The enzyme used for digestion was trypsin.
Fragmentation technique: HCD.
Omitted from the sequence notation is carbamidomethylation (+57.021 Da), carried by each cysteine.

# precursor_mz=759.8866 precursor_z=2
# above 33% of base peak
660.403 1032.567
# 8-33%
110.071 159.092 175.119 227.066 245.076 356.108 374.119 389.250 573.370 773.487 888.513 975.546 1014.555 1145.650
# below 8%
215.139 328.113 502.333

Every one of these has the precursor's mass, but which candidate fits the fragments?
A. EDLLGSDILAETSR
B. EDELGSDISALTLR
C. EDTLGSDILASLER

(B)
Matched fragment ions of the b and y series: 2 for A, 12 for B and 2 for C.

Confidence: 0.99
Fragment matches: {"y_1": 175.12, "y_3": 389.25, "y_4": 502.33, "y_5": 573.37, "y_6": 660.40, "y_7": 773.49, "y_8": 888.51, "y_9": 975.55, "y_10": 1032.57, "y_11": 1145.65, "b_2": 245.08, "b_3": 374.12, "y_10-18": 1014.56, "b_2-18": 227.07, "b_3-18": 356.11, "LT internal": 215.14}